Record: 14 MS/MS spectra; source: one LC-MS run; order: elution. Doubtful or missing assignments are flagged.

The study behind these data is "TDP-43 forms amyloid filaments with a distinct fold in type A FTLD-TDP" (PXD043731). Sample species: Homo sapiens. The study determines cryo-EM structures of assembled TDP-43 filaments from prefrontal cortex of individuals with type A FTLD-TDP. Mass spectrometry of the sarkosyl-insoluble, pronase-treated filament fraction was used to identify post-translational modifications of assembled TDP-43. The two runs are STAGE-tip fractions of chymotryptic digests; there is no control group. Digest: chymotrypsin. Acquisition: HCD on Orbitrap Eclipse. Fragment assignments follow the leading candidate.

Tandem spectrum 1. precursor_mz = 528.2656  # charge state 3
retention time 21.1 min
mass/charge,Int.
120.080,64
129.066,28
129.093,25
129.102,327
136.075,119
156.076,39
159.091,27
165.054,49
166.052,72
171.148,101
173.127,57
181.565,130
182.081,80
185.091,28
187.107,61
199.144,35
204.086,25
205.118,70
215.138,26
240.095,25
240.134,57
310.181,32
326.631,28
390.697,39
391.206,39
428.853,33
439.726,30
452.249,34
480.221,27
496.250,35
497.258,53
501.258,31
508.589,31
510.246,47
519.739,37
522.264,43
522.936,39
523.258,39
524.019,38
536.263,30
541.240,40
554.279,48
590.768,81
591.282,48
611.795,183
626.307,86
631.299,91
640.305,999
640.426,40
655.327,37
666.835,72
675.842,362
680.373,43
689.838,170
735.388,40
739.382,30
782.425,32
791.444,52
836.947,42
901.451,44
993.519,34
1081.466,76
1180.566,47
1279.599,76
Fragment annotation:
  205.118 y2
  199.144 b2
  791.444 b7
  993.519 b9
  497.258 b9^2+
  554.279 b11^2+
  611.795 b12^2+
  1279.599 b13
  640.305 b13^2+
  689.838 b14^2+
  739.382 b15^2+
  187.107 y2-18
  310.181 b3-18
  631.299 b13-18^2+
  171.148 a2
  522.264 precursor-18^3+
Peptide call: VVEVRAHSDGGDGVVS [99%]
Mods: none; Elemental formula: C65H107N21O25; Calculated mass: 1581.7747 Da; Mass error: +0.2 ppm; Backbone bonds with an ion: 8 of 15; Source protein: Contactin-1 (CNTN1, Q12860); Residues: 973-988; Organism: Homo sapiens; Residues whose order the peaks leave open: E3-H7, S8-D9

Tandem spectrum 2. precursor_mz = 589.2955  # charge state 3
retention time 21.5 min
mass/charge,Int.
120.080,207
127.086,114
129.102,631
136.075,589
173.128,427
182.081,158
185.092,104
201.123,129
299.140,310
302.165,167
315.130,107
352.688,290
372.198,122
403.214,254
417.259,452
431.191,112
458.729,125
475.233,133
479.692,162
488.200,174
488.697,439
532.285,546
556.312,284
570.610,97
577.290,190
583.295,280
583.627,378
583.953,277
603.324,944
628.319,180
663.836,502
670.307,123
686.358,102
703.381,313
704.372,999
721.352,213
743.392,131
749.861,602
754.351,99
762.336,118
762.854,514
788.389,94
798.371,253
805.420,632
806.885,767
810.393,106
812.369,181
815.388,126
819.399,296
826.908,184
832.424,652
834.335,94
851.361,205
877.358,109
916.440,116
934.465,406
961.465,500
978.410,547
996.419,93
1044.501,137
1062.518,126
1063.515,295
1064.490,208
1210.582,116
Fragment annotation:
  417.259 y3
  532.285 y4
  603.324 y5
  302.165 y5^2+
  704.372 y6
  352.688 y6^2+
  805.420 y7
  403.214 y7^2+
  934.465 y8
  1063.515 y9
  1210.582 y10
  670.307 y11^2+
  762.854 y13^2+
  819.399 y14^2+
  556.312 b5
  703.381 b6
  832.424 b7
  961.465 b8
  1062.518 b9
  810.393 b14^2+
  129.102 y1-18
  788.389 y7-17
  458.729 y8-18^2+
  686.358 b6-17
  1044.501 b9-18
  583.295 precursor-18^3+
  583.627 precursor-17^3+
  315.130 internal-GQE
  120.080 immonium F
Peptide call: KLGQEFEETTADNRK [99%]
Mods: none; Elemental formula: C74H120N22O28; Calculated mass: 1764.8642 Da; Mass error: +0.2 ppm; Backbone bonds with an ion: 12 of 14; Source protein: Myelin P2 protein (PMP2, P02689); Residues: 66-80; Organism: Homo sapiens; Residues whose order the peaks leave open: G3-Q4, N13-R14

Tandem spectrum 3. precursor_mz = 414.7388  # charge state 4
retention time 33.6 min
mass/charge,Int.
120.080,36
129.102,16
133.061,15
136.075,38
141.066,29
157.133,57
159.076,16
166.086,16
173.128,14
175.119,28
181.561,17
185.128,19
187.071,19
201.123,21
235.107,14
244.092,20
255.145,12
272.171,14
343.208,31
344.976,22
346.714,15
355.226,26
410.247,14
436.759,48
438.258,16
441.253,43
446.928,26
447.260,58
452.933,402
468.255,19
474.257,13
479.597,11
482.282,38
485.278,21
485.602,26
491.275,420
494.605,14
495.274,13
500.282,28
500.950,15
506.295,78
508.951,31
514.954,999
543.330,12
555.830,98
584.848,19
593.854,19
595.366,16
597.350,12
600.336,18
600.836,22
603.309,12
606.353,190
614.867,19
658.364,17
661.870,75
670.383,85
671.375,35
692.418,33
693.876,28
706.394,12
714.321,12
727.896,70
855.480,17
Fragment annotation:
  175.119 y1
  272.171 y2
  343.208 y3
  355.226 y6^2+
  436.759 y7^2+
  614.867 y10^2+
  410.247 y10^3+
  452.933 y11^3+
  491.275 y12^3+
  514.954 y13^3+
  185.128 b2
  255.145 y2-17
  482.282 y4-17
  595.366 y5-17
  692.418 y6-17
  346.714 y6-17^2+
  855.480 y7-17
  506.295 y8-17^2+
  555.830 y9-17^2+
  606.353 y10-17^2+
  670.383 y11-17^2+
  727.896 y12-17^2+
  157.133 a2
  159.076 internal-AD-28
  173.128 internal-TV-28
  187.071 internal-AD
  201.123 internal-TV
  244.092 internal-DQ
  136.075 immonium Y
Peptide call: LADQTVRYPIRAPR [99%]
Mods: none; Elemental formula: C73H122N24O20; Calculated mass: 1654.9267 Da; Mass error: -0.4 ppm; Backbone bonds with an ion: 9 of 13; Source protein: Versican core protein (VCAN, P13611); Residues: 201-214; Organism: Homo sapiens; Residues whose order the peaks leave open: T5-R7, P9-R11

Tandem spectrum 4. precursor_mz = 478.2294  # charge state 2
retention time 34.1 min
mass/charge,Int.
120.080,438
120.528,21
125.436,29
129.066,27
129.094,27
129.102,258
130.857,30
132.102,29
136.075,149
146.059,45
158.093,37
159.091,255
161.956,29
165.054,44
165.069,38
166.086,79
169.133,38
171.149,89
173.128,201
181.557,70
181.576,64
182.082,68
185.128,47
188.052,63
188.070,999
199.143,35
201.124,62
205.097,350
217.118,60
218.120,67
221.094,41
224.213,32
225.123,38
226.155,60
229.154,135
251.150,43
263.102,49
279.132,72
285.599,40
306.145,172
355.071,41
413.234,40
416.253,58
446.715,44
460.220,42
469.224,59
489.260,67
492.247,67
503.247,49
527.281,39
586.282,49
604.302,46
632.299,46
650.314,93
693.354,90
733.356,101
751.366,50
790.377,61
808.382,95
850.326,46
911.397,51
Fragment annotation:
  205.097 y1
  306.145 y2
  693.354 y6
  808.382 y7
  263.102 b2
  492.247 b4
  650.314 b6
  751.366 b7
  790.377 y7-18
  632.299 b6-18
  733.356 b7-18
  469.224 precursor-18^2+
  120.080 immonium F
  159.091 immonium W
Peptide call: FDKTSATW [99%]
Mods: none; Elemental formula: C44H62N10O14; Calculated mass: 954.4447 Da; Mass error: -0.5 ppm; Backbone bonds with an ion: 5 of 7; Source protein: Sodium/potassium-transporting ATPase subunit alpha-1 (ATP1A1, P05023); Residues: 411-418; Organism: Homo sapiens; Residues whose order the peaks leave open: K3-T4, S5-A6

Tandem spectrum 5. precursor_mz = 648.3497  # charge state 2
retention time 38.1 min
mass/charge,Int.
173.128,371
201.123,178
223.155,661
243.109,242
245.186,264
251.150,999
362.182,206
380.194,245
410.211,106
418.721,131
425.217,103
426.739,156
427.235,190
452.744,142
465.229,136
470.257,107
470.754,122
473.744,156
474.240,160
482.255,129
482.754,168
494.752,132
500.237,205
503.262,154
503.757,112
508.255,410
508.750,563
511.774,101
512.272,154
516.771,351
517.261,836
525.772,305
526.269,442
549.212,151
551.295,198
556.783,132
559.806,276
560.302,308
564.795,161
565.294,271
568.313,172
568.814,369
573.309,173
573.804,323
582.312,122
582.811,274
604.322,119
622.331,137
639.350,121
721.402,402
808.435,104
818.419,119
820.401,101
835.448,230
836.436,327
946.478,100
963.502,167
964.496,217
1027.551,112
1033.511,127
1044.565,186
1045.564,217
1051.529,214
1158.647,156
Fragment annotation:
  245.186 y2
  1045.564 y9
  1158.647 y10
  251.150 b2
  380.194 b3
  622.331 b5
  721.402 b6
  836.436 b7
  418.721 b7^2+
  964.496 b8
  482.754 b8^2+
  1051.529 b9
  526.269 b9^2+
  582.811 b10^2+
  1027.551 y9-18
  362.182 b3-18
  604.322 b5-18
  818.419 b7-18
  410.211 b7-17^2+
  946.478 b8-18
  473.744 b8-18^2+
  474.240 b8-17^2+
  1033.511 b9-18
  517.261 b9-18^2+
  573.804 b10-18^2+
  223.155 a2
  808.435 a7
  639.350 precursor-18^2+
Peptide call: HLEKNVN[Deamidated]QSLL [95%]
Mods: deamidation on N7; Elemental formula: C56H94N16O19; Calculated mass: 1294.6881 Da; Mass error: -2.5 ppm; Backbone bonds with an ion: 9 of 10; Residues whose order the peaks leave open: K4-N5

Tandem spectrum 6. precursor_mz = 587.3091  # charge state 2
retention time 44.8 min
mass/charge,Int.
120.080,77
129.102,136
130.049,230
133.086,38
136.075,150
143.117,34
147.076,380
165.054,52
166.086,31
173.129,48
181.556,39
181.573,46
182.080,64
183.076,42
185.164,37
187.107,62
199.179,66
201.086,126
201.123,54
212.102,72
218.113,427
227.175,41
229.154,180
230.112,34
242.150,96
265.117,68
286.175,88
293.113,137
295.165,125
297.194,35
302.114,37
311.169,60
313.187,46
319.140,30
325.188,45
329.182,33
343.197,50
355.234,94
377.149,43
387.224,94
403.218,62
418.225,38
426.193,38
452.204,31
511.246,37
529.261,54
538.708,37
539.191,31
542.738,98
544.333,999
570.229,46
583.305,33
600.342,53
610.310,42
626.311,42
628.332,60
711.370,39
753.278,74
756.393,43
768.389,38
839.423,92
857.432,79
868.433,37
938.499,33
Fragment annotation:
  147.076 y1
  218.113 y2
  418.225 y4
  242.150 b3
  313.187 b4
  529.261 b6
  628.332 b7
  756.393 b8
  857.432 b9
  130.049 y1-17
  201.086 y2-17
  511.246 b6-18
  610.310 b7-18
  839.423 b9-18
  938.499 b10-18
  286.175 internal-LAT
  311.169 internal-VQT-18
  329.182 internal-VQT
  343.197 internal-GLAT
Peptide call: AGLATDVQTVAQ [99%]
Mods: none; Elemental formula: C49H84N14O19; Calculated mass: 1172.6037 Da; Mass error: -0.1 ppm; Backbone bonds with an ion: 8 of 11; Source protein: Proteasome subunit beta type-3 (PSMB3, P49720); Residues: 54-65; Organism: Homo sapiens; Residues whose order the peaks leave open: A1-L3, T5-D6

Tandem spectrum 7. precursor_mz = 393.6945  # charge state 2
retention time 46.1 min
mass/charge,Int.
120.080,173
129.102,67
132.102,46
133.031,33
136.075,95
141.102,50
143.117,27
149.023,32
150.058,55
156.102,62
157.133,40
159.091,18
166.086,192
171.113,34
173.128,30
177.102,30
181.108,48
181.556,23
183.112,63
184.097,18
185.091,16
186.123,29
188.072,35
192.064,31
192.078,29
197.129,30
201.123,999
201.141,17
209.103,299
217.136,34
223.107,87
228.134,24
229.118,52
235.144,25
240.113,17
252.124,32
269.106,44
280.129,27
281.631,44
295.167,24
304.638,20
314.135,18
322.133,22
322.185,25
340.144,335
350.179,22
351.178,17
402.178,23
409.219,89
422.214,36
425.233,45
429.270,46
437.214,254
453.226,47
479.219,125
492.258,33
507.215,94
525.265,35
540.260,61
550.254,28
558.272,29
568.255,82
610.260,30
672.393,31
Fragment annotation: none made
Peptide call: no reliable match

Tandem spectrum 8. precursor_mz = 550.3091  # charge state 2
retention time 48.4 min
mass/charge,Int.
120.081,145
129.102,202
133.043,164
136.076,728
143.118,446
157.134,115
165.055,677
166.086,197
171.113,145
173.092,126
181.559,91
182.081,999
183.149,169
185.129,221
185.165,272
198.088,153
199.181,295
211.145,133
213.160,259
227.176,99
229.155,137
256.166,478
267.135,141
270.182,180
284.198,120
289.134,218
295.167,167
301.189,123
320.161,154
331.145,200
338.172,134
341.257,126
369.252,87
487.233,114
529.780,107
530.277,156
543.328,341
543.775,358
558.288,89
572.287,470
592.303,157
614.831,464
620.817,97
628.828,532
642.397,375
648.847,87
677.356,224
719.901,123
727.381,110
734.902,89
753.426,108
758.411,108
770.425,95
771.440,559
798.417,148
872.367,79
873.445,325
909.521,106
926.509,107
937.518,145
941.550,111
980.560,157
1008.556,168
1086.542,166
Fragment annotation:
  229.155 y2
  543.328 y5
  642.397 y6
  771.440 y7
  941.550 y9
  770.425 b8
  211.145 y2-18
  753.426 y7-18
  198.088 b3-18
Peptide call: ASGLEVGRTPI [90%]
Mods: none; Elemental formula: C47H82N14O16; Calculated mass: 1098.6033 Da; Mass error: +0.3 ppm; Backbone bonds with an ion: 6 of 10; Source protein: Sodium/potassium-transporting ATPase subunit alpha-2 (ATP1A2, P50993); Residues: 272-282; Organism: Homo sapiens; Residues whose order the peaks leave open: A1-S2, G3-L4, G7-R8, P10-I11

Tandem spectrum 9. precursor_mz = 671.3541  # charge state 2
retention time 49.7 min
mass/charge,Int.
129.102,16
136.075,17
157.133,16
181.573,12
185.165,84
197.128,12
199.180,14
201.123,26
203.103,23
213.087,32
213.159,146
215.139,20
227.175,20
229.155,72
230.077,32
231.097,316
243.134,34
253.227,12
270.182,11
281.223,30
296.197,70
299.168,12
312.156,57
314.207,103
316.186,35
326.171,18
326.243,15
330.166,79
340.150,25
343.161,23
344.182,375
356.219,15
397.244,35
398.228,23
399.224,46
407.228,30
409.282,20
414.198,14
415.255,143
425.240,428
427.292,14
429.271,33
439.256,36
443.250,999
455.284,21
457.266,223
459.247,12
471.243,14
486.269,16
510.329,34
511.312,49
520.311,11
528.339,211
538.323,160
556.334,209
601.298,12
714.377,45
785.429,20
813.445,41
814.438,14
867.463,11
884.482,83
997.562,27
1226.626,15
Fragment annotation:
  231.097 y2
  486.269 b5
  601.298 b6
  714.377 b7
  813.445 b8
  407.228 b8^2+
  884.482 b9
  997.562 b10
  1226.626 b12
  213.087 y2-18
  398.228 b8-18^2+
  867.463 b9-17
Peptide call: NSGKVDIVAINDP [90%]
Mods: none; Elemental formula: C57H96N16O21; Calculated mass: 1340.6936 Da; Mass error: +0.0 ppm; Backbone bonds with an ion: 8 of 12; Source protein: Glyceraldehyde-3-phosphate dehydrogenase (GAPDH, P04406); Residues: 24-36; Organism: Homo sapiens; Residues whose order the peaks leave open: N1-V5

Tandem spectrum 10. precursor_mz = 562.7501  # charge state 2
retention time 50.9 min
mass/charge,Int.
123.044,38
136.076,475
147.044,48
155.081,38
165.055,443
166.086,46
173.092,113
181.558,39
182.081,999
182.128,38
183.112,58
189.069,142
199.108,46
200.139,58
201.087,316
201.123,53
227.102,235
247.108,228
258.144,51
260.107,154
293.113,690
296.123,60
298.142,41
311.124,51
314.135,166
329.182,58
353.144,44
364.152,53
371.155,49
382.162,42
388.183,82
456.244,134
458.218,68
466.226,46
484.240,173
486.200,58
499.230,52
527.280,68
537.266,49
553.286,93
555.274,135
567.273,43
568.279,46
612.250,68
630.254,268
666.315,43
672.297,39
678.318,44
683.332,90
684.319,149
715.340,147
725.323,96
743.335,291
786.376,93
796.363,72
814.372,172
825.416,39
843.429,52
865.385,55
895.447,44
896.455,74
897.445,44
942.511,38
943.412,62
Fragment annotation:
  182.081 y1
  311.124 y2
  382.162 y3
  865.385 y8
  189.069 b2
  260.107 b3
  486.200 b5
  630.254 b7
  743.335 b8
  814.372 b9
  943.412 b10
  293.113 y2-18
  364.152 y3-18
  612.250 b7-18
  725.323 b8-18
  796.363 b9-18
  715.340 a8
  786.376 a9
  173.092 internal-AE-28
  199.108 internal-PE-28
  201.087 internal-AE
  227.102 internal-PE
  258.144 internal-SGL
  296.123 internal-PES-18
  298.142 internal-APE
  314.135 internal-PES
  329.182 internal-SGLA
  371.155 internal-PESG
  484.240 internal-PESGL
  555.274 internal-PESGLA
  136.076 immonium Y
Peptide call: MGAPESGLAEY [99%]
Mods: none; Elemental formula: C48H73N11O18S; Calculated mass: 1123.4856 Da; Mass error: +0.1 ppm; Backbone bonds with an ion: 7 of 10; Source protein: Ferritin heavy chain (FTH1, P02794); Residues: 159-169; Organism: Homo sapiens; Residues whose order the peaks leave open: M1-G2, P4-E5, S6-G7

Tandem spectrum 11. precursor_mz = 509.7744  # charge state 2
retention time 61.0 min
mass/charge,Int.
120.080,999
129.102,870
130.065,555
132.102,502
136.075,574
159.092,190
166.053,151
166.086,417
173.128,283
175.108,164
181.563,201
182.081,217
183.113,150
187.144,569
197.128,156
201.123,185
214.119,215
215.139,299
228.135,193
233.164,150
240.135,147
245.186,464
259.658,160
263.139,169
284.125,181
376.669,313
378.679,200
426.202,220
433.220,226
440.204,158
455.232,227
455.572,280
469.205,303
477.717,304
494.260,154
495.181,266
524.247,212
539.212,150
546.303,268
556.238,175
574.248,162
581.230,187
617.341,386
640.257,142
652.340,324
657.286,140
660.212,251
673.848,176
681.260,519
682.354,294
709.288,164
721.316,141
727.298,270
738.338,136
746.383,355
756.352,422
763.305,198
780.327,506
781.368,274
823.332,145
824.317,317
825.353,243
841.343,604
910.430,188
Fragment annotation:
  132.102 y1
  245.186 y2
  214.119 b2
  574.248 b6
  469.205 b5-18
  556.238 b6-18
  756.352 b8-18
Peptide call: VNEGSSVTLL [85%] / none of these [15%]
Mods: none; Elemental formula: C43H75N11O17; Calculated mass: 1017.5342 Da; Mass error: +0.0 ppm; Backbone bonds with an ion: 4 of 9; Source protein: Opioid-binding protein/cell adhesion molecule (OPCML, Q14982); Residues: 147-156; Organism: Homo sapiens; Residues whose order the peaks leave open: V1-N2, E3-S6, V7-T8

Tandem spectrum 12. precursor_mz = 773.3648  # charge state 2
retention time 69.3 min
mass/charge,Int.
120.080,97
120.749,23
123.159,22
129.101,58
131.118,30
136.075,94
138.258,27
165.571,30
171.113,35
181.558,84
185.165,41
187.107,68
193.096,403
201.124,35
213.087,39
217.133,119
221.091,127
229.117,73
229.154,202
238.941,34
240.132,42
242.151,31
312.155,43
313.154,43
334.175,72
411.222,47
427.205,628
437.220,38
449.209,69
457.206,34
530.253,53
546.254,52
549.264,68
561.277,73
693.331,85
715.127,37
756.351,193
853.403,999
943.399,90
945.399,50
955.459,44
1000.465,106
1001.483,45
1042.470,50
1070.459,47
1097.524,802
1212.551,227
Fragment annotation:
  530.253 y4
  756.351 y6
  853.403 y7
  427.205 y7^2+
  1000.465 y8
  1097.524 y9
  549.264 y9^2+
  1212.551 y10
  221.091 b2
  334.175 b3
  546.254 b5
  193.096 a2
  201.124 internal-LD-28
  213.087 internal-DP
  229.117 internal-LD
  457.206 internal-DPFP
  120.080 immonium F
  136.075 immonium Y
Peptide call: GYLDPFPPEERPE [99%]
Mods: none; Elemental formula: C71H100N16O23; Calculated mass: 1544.7147 Da; Mass error: +0.2 ppm; Backbone bonds with an ion: 7 of 12; Source protein: Contactin-1 (CNTN1, Q12860); Residues: 133-145; Organism: Homo sapiens; Residues whose order the peaks leave open: G1-Y2, P8-E9, E10-E13

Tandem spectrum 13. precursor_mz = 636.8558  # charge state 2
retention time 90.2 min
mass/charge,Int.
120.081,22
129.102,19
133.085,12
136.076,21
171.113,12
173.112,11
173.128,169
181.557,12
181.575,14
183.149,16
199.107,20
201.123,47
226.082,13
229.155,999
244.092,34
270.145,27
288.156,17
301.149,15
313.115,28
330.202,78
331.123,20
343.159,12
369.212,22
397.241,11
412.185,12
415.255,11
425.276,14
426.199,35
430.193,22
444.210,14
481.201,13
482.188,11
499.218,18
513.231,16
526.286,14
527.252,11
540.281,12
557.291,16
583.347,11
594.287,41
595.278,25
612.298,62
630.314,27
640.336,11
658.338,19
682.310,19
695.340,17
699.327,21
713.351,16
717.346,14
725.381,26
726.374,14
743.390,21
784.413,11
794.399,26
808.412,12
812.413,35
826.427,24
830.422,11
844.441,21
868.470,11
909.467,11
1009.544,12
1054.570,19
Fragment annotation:
  229.155 y2
  330.202 y3
  201.123 b2
  288.156 b3
  630.314 b6
  717.346 b7
  830.422 b8
  425.276 y4-18
  868.470 y8-18
  1054.570 y10-18
  270.145 b3-18
  369.212 b4-18
  612.298 b6-18
  699.327 b7-18
  812.413 b8-18
  173.128 a2
  171.113 internal-TP-28
  199.107 internal-TP
  226.082 internal-NE-18
  244.092 internal-NE
  301.149 internal-SVN
  313.115 internal-NES-18
  331.123 internal-NES
  343.159 internal-VNE
  415.255 internal-SLLT
  430.193 internal-SVNE
  444.210 internal-NESL
Peptide call: TVSVNESLLTPL [99%]
Mods: none; Elemental formula: C56H97N13O20; Calculated mass: 1271.6973 Da; Mass error: -0.2 ppm; Backbone bonds with an ion: 7 of 11; Residues whose order the peaks leave open: T1-V2, V4-E6, P11-L12

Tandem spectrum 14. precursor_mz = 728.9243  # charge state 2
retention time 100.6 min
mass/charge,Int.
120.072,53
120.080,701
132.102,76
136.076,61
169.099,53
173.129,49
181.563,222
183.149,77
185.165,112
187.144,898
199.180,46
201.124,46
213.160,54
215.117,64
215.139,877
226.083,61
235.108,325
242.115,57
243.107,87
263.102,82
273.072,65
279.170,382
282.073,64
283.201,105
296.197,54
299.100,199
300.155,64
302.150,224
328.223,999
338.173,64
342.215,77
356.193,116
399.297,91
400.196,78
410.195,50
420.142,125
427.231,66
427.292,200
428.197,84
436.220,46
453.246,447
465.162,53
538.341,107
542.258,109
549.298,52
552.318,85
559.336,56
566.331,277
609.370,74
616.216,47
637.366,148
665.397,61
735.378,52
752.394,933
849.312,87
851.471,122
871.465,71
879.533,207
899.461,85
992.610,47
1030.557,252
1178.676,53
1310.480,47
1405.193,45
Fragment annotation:
  132.102 y1
  279.170 y2
  1030.557 y10
  215.139 b2
  328.223 b3
  427.292 b4
  879.533 b9
  992.610 b10
  1178.676 b12
  187.144 a2
  399.297 a4
  185.165 internal-IV-28
  213.160 internal-IV
  235.108 internal-DF-28
  243.107 internal-GGQ
  263.102 internal-DF
  300.155 internal-IAD
  356.193 internal-IGGQ
  453.246 internal-PIGGQ
  566.331 internal-PIGGQI
  120.080 immonium F
Peptide call: TIIVPIGGQIADFL [99%]
Mods: none; Elemental formula: C69H113N15O19; Calculated mass: 1455.8337 Da; Mass error: +0.2 ppm; Backbone bonds with an ion: 7 of 13; Residues whose order the peaks leave open: T1-I2, P5-Q9, A11-D12